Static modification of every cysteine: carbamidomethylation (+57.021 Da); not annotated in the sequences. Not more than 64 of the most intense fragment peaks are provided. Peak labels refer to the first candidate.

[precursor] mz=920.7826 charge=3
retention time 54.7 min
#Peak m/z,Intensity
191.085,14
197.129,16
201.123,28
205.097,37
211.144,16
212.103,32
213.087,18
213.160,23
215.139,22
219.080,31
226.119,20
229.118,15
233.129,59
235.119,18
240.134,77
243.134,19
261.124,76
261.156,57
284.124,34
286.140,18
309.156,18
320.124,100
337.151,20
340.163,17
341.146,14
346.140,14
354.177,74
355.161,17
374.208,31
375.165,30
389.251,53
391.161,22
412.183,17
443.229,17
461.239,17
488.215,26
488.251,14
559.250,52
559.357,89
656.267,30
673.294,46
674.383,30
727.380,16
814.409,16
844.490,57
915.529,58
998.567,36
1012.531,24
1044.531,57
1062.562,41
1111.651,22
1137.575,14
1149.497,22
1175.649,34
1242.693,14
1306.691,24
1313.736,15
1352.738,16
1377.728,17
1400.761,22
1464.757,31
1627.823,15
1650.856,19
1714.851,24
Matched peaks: {"M(ox)A-28 internal": 191.085, "LS internal": 201.123, "b2": 205.097, "NP internal": 212.103, "DP internal": 213.087, "M(ox)A internal": 219.080, "LD internal": 229.118, "PY-28 internal": 233.129, "PAA internal": 240.134, "PY internal": 261.124, "y2": 261.156, "DPA internal": 284.124, "GLD internal": 286.140, "b3": 320.124, "GDPA internal": 341.146, "PAAN internal": 354.177, "DPAA internal": 355.161, "PYL internal": 374.208, "NPY internal": 375.165, "y3": 389.251, "PYLS internal": 461.239, "b5": 488.215, "NPYL internal": 488.251, "b6": 559.250, "y5": 559.357, "b7-17": 656.267, "b7": 673.294, "y6": 674.383, "y15^2": 814.409, "y8": 844.490, "y9": 915.529, "y10-64": 998.567, "y19-64^2": 1012.531, "y19^2": 1044.531, "y10": 1062.562, "y11-64": 1111.651, "y11": 1175.649, "y12-64": 1242.693, "y12": 1306.691, "y13": 1377.728, "y14-64": 1400.761, "y14": 1464.757, "y15": 1627.823, "y16-64": 1650.856, "y16": 1714.851}
Proposed sequence: FGDPAANPYLSYSAMLM(ox)AGLDGIKNK, 0.99
Mods: oxidation on M17; Precursor error: -1.4 ppm; Cleavages seen: 18 of 25; Measured neutral mass: 2759.326 Da; Residues the ladder does not order: F1-G2, P4-A5, P8-L10, G19-L20, G22-I23, N25-K26

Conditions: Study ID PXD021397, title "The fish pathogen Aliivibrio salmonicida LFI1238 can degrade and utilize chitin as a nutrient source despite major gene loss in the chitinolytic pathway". Sampled organism(s): Aliivibrio salmonicida LFI1238. Experimental condition: strain: LFI1238; medium: minimal medium with 1% beta-chitin as sole carbon source; time: mid-exponential phase. The sample was digested using trypsin. Spectra were recorded on Q Exactive using HCD fragmentation.